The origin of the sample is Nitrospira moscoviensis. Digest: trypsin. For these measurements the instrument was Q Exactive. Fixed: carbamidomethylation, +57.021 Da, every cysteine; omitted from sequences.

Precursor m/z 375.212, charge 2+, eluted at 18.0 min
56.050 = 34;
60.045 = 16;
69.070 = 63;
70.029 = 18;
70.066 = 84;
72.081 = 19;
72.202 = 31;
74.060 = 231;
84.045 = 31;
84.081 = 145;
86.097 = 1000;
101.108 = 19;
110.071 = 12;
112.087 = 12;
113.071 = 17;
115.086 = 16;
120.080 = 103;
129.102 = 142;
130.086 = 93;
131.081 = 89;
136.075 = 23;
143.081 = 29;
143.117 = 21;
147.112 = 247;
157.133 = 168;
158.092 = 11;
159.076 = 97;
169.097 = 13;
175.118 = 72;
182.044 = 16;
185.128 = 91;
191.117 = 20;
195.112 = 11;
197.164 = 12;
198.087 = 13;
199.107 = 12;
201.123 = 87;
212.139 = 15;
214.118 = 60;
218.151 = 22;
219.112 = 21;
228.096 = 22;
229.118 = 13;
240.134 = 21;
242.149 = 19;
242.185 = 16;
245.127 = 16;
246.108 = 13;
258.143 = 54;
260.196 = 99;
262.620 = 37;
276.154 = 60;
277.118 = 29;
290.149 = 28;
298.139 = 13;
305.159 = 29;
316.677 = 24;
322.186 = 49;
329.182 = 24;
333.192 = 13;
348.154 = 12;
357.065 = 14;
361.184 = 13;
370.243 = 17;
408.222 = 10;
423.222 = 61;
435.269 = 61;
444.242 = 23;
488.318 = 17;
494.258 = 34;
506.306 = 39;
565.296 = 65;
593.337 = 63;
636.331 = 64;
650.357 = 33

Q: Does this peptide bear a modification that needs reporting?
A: None.

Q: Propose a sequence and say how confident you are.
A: IAAAFEK, 0.99

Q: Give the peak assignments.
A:
- 84.045: imm. E-H2O
- 84.081: imm. K-NH3
- 86.097: imm. L/I
- 101.108: imm. K
- 115.086: internal AA-CO
- 120.080: imm. F
- 129.102: y1-H2O
- 130.086: y1-NH3
- 143.081: internal AA
- 147.112: y1
- 157.133: a2
- 185.128: b2
- 191.117: internal AF-CO
- 214.118: internal AAA
- 219.112: internal AF
- 258.143: y2-H2O
- 276.154: y2
- 277.118: internal FE
- 290.149: internal AAF
- 348.154: internal AFE
- 361.184: internal AAAF
- 423.222: y3
- 494.258: y4
- 565.296: y5
- 636.331: y6
Another precursor seems to contribute: TGSAIFR, 2+, precursor 376.21. Ions: b2 159.076, y1 175.118, b3 246.108, y2 322.186, y3 435.269, y4 506.306, y5 593.337, y6 650.357